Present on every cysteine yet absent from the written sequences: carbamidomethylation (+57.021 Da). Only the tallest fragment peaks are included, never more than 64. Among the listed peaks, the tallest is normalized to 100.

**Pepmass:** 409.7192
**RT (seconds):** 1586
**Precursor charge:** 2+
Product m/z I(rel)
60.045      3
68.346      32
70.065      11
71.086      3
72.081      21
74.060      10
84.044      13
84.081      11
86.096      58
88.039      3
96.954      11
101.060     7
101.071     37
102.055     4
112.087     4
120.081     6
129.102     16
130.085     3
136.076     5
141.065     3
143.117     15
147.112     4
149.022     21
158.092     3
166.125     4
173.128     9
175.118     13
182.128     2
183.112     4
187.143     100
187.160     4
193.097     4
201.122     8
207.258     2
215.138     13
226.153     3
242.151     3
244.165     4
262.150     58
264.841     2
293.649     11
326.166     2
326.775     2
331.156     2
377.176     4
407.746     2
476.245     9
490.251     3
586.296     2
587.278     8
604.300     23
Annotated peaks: 175.118 -> y1+ +R | 262.150 -> y2+ +S | 377.176 -> y3+ +D | 476.245 -> y4+ +V | 604.300 -> y5+ +Q | 215.138 -> b2+ +TL | 158.092 -> y1-NH3+ | 586.296 -> y5-H2O+ | 587.278 -> y5-NH3+ | 293.649 -> y5-H2O++ | 326.166 -> b3-NH3+ | 74.060 -> a1+ | 187.143 -> a2+ | 242.151 -> internal LQ | 60.045 -> S immonium | 72.081 -> V immonium | 84.044 -> Q-NH3 immonium | 86.096 -> L/I immonium | 88.039 -> D immonium | 101.071 -> Q immonium | 112.087 -> R-NH3 immonium
Interpretation: TLQVDSR (confident)
Mods: none
Formula: C33H59N11O13
Calculated monoisotopic mass: 817.4294 Da
Bonds covered: 5 of 6
Order taken from the database: T1-L2

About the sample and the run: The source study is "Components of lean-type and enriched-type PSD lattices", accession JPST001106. The protease here was trypsin. MS/MS on Q Exactive, fragmentation by HCD.